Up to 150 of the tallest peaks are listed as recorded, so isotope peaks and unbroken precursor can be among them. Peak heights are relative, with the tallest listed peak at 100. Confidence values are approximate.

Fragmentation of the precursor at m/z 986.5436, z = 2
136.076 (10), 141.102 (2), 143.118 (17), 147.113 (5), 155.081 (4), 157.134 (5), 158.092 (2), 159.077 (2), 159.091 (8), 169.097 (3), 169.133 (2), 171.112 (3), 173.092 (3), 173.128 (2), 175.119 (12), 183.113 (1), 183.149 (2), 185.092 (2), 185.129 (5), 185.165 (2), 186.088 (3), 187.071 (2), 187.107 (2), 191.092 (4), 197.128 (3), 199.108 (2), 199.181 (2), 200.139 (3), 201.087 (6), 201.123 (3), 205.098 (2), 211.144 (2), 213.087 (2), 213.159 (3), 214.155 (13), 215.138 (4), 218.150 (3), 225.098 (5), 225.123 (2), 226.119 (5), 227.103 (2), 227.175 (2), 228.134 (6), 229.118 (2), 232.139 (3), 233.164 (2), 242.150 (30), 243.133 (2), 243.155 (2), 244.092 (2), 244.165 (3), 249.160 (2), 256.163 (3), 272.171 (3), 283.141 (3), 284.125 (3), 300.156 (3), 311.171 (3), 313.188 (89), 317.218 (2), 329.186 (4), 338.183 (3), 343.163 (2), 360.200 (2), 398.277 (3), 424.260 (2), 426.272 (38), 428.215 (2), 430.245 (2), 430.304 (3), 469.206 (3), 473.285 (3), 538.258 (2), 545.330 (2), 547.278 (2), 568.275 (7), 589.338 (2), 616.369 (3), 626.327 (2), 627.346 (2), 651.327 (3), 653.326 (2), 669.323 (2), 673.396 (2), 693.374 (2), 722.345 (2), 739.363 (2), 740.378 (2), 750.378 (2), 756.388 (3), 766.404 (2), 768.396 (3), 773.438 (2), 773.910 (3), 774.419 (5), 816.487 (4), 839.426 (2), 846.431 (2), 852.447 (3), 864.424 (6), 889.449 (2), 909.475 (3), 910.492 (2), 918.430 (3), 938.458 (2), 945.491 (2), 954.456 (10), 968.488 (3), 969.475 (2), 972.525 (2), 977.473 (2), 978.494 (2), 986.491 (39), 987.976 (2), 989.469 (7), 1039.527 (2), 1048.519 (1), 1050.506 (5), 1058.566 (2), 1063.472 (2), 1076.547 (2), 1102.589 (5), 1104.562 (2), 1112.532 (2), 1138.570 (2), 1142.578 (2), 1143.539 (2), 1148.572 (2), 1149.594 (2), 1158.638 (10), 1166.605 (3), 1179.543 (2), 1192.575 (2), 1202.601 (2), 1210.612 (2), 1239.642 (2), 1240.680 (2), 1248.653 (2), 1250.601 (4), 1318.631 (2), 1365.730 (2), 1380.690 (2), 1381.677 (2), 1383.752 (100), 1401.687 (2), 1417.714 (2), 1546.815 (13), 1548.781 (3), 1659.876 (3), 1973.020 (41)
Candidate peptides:
1. [Carbamidomethyl]-LAALYPQGGEVTVADLVAK 0.90
Calculated mass: 1971.0677 Da
Precursor error: +2.5 ppm
Explained intensity: 54%
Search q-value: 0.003
Stretches of unproven order: P6-Q7, G8-V11, T12-V13
Assigned peaks: 147.113 y1 +K; 218.150 y2 +A; 317.218 y3 +V; 430.304 y4 +L; 545.330 y5 +D; 616.369 y6 +A; 816.487 y8 +TV; 1158.638 y12; 1383.752 y14 +PQ; 1546.815 y15 +Y; 773.910 y15++; 171.112 b1 +[Carbamidomethyl]-L; 242.150 b2 +A; 313.188 b3 +A; 426.272 b4 +L; 589.338 b5 +Y; 200.139 y2-H2O; 201.123 y2-NH3; 1365.730 y14-H2O; 1039.527 b10-H2O; 1239.642 b12-H2O; 143.118 a1; 214.155 a2; 398.277 a4; 157.134 int. AL-CO; 158.092 int. QG-CO; 159.077 int. GE-CO; 185.129 int. AL; 185.165 int. LV-CO; 186.088 int. QG; 187.071 int. GE; 213.159 int. LV; 226.119 int. PQ; 229.118 int. EV; 244.092 int. GGE; 283.141 int. PQG; 300.156 int. ADL; 343.163 int. GGEV; 469.206 int. PQGGE; 568.275 int. PQGGEV; 136.076 Imm-Y; 243.155 b2 13C; 774.419 y15++ 13C

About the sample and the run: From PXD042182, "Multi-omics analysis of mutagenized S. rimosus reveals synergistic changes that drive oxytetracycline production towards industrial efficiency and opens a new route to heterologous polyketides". This one is from Streptomyces rimosus subsp. rimosus. Experimental condition: material: cells. Enzymatic digestion was performed using trypsin. Tandem mass spectra were obtained on Q Exactive HF. Peaks come from MaxQuant's processed lists, in which most multiply charged fragments are given as 1+.